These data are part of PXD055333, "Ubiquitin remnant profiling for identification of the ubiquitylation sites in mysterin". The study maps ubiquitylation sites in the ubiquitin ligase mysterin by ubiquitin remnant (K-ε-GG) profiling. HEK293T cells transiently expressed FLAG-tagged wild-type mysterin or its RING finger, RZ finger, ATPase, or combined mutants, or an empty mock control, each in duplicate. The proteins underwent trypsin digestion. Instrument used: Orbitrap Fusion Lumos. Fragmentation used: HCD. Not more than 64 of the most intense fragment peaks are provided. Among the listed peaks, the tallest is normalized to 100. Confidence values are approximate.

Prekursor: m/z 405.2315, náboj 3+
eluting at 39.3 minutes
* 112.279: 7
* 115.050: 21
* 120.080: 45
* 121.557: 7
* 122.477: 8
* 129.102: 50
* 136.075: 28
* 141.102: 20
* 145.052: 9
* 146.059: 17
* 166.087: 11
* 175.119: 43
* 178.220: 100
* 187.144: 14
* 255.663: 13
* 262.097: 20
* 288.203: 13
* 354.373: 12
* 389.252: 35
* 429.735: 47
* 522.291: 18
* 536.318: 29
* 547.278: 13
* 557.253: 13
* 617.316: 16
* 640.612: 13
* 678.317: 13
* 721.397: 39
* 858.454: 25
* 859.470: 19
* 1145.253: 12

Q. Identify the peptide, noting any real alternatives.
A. {"LK[GG]HGQFTLR": "99%"}

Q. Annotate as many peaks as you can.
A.
Imm-F: 120.080
y1: 175.119
y2: 288.203
y3: 389.252
y7^2+: 429.735
y4: 536.318
y6: 721.397
y7: 858.454

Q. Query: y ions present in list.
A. y1, y2, y3, y4, y6 and y7.